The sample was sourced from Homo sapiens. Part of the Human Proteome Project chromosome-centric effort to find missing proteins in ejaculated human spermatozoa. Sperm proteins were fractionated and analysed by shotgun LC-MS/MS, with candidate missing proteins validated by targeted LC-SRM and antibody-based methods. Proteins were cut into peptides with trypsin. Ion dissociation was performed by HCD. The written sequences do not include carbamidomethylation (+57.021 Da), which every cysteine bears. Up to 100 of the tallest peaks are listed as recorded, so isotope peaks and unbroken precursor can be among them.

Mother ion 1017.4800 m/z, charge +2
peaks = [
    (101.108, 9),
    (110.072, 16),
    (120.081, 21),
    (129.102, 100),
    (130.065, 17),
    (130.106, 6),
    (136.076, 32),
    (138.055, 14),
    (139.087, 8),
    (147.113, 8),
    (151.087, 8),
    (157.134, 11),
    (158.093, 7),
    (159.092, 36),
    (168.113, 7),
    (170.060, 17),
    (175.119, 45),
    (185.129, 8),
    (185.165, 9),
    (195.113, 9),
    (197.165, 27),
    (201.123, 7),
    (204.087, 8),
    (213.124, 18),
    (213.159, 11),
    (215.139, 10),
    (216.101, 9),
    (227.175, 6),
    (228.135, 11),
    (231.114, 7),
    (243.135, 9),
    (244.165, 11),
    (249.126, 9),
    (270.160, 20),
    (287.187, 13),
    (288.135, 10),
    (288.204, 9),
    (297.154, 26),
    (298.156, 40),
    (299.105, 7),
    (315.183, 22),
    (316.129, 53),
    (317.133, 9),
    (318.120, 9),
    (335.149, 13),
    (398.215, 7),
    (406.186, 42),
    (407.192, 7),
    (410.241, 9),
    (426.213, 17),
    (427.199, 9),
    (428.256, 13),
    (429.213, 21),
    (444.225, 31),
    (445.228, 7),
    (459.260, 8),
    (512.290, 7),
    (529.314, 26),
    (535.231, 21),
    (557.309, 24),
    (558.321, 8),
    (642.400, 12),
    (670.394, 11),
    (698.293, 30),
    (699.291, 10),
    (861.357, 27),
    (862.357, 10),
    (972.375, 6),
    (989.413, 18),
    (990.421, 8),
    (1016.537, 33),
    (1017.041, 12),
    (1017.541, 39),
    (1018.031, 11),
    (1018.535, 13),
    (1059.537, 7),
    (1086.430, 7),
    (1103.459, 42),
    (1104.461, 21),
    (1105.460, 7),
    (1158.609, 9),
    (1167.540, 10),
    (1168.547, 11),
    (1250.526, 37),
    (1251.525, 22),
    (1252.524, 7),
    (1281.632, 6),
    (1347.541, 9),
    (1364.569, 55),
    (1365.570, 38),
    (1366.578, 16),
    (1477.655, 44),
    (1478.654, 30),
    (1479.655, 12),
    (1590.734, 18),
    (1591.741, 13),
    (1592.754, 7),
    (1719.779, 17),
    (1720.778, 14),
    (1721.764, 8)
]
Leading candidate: KWEILNFNQYYEACR (99%)
Mass error: -0.5 ppm; Observed mass: 2032.945 Da; Residues the ladder does not order: K1-W2
Annotated peaks:
101.108,a1
120.081,imm(F)
136.076,imm(Y)
158.093,y1-17
159.092,imm(W)
175.119,y1
215.139,internal EI-28
227.175,internal IL
228.135,internal LN
243.135,internal EI
287.187,a2
288.135,internal WE-28
298.156,b2-17
315.183,b2
316.129,internal WE
317.133,internal WE isotope
318.120,y2-17
335.149,y2
406.186,y3
407.192,y3 isotope
426.213,b3-18
427.199,b3-17
429.213,internal WEI
444.225,b3
445.228,b3 isotope
529.314,a4
535.231,y4
557.309,b4
642.400,a5
670.394,b5
698.293,y5
699.291,y5 isotope
861.357,y6
862.357,y6 isotope
989.413,y7
990.421,y7 isotope
1086.430,y8-17
1103.459,y8
1104.461,y8 isotope
1105.460,y8 2nd isotope
1250.526,y9
1251.525,y9 isotope
1252.524,y9 2nd isotope
1347.541,y10-17
1364.569,y10
1365.570,y10 isotope
1366.578,y10 2nd isotope
1477.655,y11
1478.654,y11 isotope
1479.655,y11 2nd isotope
1590.734,y12
1591.741,y12 isotope
1592.754,y12 2nd isotope
1719.779,y13
1720.778,y13 isotope